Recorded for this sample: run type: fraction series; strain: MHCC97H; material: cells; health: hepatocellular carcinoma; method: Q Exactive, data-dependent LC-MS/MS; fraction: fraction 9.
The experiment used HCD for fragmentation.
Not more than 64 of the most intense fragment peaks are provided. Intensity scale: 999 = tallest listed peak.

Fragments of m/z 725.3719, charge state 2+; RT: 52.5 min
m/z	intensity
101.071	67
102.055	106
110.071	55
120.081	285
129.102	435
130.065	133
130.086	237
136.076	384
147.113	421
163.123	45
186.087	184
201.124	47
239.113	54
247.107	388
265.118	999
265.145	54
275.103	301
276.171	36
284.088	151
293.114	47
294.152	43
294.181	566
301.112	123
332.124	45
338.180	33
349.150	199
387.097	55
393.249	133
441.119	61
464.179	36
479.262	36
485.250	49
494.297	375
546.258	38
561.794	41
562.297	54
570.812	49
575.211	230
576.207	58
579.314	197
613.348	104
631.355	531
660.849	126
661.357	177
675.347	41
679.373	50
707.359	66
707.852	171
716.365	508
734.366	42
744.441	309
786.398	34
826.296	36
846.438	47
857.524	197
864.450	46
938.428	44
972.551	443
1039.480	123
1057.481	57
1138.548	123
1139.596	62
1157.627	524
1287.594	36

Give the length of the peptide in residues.
12 residues in total.

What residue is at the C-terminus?
Lysine, written K.

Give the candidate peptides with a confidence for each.
EYGQDLLHTVFK
Match confidence: confident, 99%
Runners-up: none found

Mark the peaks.
y1+ +K 147.113
y2+ +F 294.181
y3+ +V 393.249
y4+ +T 494.297
y5+ +H 631.355
y6+ +L 744.441
y7+ +L 857.524
y8+ +D 972.551
y10+ +GQ 1157.627
y10++ 579.314
y11++ +Y 660.849
b2+ +EY 293.114
y1-H2O+ 129.102
y1-NH3+ 130.086
y2-H2O+ 276.171
y5-H2O+ 613.348
y10-NH3++ 570.812
b2-H2O+ 275.103
b3-H2O+ 332.124
b5-H2O+ 575.211
b8-H2O+ 938.428
b9-H2O+ 1039.480
b10-H2O+ 1138.548
a1+ 102.055
a2+ 265.118
p-H2O++ 716.365
internal GQ 186.087
internal TV 201.124
internal HT 239.113
internal GQD 301.112
internal HTV 338.180
internal YGQ 349.150
internal YGQD 464.179
internal DLLH 479.262
internal HTVF 485.250
immonium Q 101.071
immonium H 110.071
immonium F 120.081
immonium Y 136.076